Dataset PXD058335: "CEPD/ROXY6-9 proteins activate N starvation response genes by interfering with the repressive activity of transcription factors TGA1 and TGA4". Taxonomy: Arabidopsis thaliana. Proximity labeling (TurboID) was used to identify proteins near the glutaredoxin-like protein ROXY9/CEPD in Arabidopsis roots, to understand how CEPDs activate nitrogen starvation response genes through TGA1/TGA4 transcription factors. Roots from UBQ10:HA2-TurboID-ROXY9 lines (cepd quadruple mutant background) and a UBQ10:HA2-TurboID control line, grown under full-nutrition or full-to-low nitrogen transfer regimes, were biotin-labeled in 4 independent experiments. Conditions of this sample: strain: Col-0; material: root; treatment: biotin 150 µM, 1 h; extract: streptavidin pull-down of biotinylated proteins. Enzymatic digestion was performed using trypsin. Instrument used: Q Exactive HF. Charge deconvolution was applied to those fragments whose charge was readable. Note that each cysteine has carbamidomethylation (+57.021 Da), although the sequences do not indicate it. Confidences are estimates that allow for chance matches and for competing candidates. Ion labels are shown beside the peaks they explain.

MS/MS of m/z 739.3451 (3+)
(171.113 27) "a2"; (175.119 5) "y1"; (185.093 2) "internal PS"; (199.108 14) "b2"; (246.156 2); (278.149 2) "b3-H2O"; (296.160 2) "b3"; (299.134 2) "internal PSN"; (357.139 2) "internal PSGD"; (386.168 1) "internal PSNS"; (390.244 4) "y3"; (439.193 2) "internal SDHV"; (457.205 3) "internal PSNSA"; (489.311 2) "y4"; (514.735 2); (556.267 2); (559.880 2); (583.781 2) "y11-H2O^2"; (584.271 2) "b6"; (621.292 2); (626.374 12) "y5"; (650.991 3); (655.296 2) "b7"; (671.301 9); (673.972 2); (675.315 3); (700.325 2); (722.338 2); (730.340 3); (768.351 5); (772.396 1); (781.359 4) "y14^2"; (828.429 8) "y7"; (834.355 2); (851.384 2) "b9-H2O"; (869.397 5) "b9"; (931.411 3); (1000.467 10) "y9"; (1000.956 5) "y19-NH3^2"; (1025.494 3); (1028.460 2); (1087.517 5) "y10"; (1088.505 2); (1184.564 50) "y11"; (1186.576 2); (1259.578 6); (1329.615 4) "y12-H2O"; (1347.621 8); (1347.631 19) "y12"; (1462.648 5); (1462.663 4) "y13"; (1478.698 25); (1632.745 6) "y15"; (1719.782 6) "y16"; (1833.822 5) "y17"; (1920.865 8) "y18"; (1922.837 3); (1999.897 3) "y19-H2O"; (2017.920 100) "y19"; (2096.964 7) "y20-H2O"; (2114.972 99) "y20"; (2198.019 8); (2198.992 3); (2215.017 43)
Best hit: TPPSNSAVDYPSGDSDHVSKR (0.99)
Modified residues: none | Precursor mass error: -0.3 ppm | Matched intensity: 74% | Bond coverage: 17 of 20 | Residues the ladder does not order: G13-D14, S15-D16, S19-K20